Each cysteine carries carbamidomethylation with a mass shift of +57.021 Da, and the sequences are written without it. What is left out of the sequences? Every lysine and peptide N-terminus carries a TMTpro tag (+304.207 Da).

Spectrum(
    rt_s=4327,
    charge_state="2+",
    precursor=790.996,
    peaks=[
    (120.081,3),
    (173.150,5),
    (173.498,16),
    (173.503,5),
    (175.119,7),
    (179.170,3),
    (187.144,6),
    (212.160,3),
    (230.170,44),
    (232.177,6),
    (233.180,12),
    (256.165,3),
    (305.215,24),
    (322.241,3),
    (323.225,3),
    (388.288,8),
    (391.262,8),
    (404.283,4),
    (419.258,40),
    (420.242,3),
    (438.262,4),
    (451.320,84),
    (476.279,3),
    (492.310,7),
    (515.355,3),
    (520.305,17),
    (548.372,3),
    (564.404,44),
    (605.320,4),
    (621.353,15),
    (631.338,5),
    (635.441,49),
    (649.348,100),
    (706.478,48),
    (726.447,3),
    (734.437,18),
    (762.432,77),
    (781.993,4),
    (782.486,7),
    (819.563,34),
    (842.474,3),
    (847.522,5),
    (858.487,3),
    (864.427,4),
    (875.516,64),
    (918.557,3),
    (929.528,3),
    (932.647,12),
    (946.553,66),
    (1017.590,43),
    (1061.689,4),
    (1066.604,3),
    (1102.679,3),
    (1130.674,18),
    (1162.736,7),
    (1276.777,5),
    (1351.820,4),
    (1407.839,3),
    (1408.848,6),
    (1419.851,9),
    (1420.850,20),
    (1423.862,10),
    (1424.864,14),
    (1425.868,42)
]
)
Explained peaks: 451.32 = y1; 564.40 = y2; 635.44 = y3; 706.48 = y4; 819.56 = y5; 932.65 = y6; 1061.69 = y7; 1162.74 = y8; 419.26 = b1; 520.31 = b2; 649.35 = b3; 762.43 = b4; 875.52 = b5; 946.55 = b6; 1017.59 = b7; 1130.67 = b8; 631.34 = b3-H2O; 858.49 = b5-NH3; 929.53 = b6-NH3; 391.26 = a1; 492.31 = a2; 621.35 = a3; 734.44 = a4; 847.52 = a5; 918.56 = a6; 1102.68 = a8; 781.99 = prec-H2O(2+); 782.49 = prec-NH3(2+); 256.17 = internal-LAA; 305.22 = cleaved tag
ID: NTEILAALK
Reliability: 99%
Other possibilities: n/a
PTMs: only the fixed ones | Chemical formula: C59[13C]14H127N13[15N]4O20 | Calculated monoisotopic mass: 1579.9794 Da | Bonds covered: 8 of 8 | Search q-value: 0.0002 | Protein: Protein MON2 homolog (Mon2, D3ZCG3) | Location: 53-61 | Organism: Rattus norvegicus

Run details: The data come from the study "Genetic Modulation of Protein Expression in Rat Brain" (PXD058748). Source organism: Rattus norvegicus. The protein sample was treated with trypsin for digestion. The measurements used Orbitrap Fusion as the mass spectrometer and HCD for fragmentation.